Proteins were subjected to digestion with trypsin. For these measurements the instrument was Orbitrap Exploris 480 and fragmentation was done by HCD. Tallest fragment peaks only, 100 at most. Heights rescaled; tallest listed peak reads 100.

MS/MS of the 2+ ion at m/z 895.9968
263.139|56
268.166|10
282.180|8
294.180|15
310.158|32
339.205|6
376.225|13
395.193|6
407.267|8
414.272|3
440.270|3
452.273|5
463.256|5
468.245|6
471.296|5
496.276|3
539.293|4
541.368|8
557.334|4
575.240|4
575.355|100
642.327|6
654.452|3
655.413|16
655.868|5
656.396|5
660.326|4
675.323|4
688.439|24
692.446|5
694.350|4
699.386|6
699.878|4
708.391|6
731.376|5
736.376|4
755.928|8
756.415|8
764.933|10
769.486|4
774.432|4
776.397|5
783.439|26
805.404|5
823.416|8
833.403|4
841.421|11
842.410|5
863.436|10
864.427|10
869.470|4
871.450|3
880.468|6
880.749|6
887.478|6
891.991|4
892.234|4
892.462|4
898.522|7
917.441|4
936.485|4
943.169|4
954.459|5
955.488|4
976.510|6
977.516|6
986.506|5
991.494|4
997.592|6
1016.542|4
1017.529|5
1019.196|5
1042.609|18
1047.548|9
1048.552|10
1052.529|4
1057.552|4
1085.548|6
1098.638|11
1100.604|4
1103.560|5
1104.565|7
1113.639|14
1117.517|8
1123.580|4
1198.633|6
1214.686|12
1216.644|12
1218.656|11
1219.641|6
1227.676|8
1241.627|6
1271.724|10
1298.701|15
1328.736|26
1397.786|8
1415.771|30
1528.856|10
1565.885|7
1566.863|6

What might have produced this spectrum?
VYLSGGTAK[Biotin]IPALFK [high]

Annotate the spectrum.
- 294.18: y2
- 407.27: y3
- 575.36: y5
- 688.44: y6
- 1042.61: y7
- 1113.64: y8
- 557.33: y8++
- 1214.69: y9
- 1271.72: y10
- 1328.74: y11
- 1415.77: y12
- 708.39: y12++
- 1528.86: y13
- 764.93: y13++
- 263.14: b2
- 376.23: b3
- 463.26: b4
- 1103.56: b9
- 1216.64: b10
- 655.87: y11-H2O++
- 1397.79: y12-H2O
- 699.39: y12-H2O++
- 699.88: y12-NH3++
- 755.93: y13-H2O++
- 756.42: y13-NH3++
- 660.33: b7-H2O
- 731.38: b8-H2O
- 1085.55: b9-H2O
- 1198.63: b10-H2O
- 887.48: parent-NH3++
- 282.18: int. IPA

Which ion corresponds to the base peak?
Identity of m/z 575.355: y5 - the last 5 residues (PALFK), charge 1+.

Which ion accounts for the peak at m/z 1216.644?
The peak at m/z 1216.644 comes from b10, that is, the first 10 residues (VYLSGGTAKI), charge 1+.